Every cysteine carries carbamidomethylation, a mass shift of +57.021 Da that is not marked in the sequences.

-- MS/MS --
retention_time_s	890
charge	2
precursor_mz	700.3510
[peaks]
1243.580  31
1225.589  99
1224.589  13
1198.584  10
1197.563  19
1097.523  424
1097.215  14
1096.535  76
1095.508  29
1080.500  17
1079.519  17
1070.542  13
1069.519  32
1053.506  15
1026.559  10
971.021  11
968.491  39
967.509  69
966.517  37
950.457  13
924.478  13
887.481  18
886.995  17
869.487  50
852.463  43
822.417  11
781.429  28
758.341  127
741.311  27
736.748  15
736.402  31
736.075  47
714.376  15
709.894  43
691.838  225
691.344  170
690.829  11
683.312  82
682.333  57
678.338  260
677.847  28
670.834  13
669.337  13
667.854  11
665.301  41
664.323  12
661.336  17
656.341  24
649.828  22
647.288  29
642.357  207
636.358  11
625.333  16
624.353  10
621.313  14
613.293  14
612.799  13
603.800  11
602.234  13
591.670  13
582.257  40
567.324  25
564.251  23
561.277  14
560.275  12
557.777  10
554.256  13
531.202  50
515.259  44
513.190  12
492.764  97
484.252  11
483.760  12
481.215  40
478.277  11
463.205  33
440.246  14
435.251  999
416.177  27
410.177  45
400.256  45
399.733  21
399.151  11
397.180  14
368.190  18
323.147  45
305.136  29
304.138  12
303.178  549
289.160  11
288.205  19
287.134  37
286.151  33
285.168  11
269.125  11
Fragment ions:
m/z 303.178: y2 +QR
m/z 642.357: y5 +PLE
m/z 399.733: y6++ +R
m/z 869.487: y7 +A
m/z 435.251: y7++
m/z 492.764: y8++ +D
m/z 621.313: y10++ +QE
m/z 649.828: y11++ +G
m/z 287.134: b3 +TGQ
m/z 416.177: b4 +E
m/z 531.202: b5 +D
m/z 602.234: b6 +A
m/z 758.341: b7 +R
m/z 1097.523: b10 +PLE
m/z 1225.589: b11 +Q
m/z 613.293: b11++
m/z 285.168: y2-H2O
m/z 286.151: y2-NH3
m/z 624.353: y5-H2O
m/z 625.333: y5-NH3
m/z 781.429: y6-NH3
m/z 852.463: y7-NH3
m/z 966.517: y8-H2O
m/z 483.760: y8-H2O++
m/z 484.252: y8-NH3++
m/z 1096.535: y9-NH3
m/z 1224.589: y10-NH3
m/z 612.799: y10-NH3++
m/z 269.125: b3-H2O
m/z 399.151: b4-NH3
m/z 513.190: b5-H2O
m/z 741.311: b7-NH3
m/z 950.457: b9-H2O
m/z 1079.519: b10-H2O
m/z 1080.500: b10-NH3
m/z 691.344: prec-H2O++
m/z 691.838: prec-NH3++
Candidates:
  TGQEDARPLEQR [0.99]
Mods: none
Molecular formula: C56H94N20O22
Theoretical neutral mass: 1398.6852 Da
Error: +1.6 ppm
Intensity explained: 68%
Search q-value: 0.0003
Neutral mass: 1398.687 Da
Specificity: one end was not made by the enzyme

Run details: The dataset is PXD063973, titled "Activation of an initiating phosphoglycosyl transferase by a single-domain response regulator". Source species: Myxococcus xanthus DK 1622. Protein digestion was performed with trypsin. The measurements used Orbitrap Exploris 480 as the mass spectrometer and HCD for fragmentation.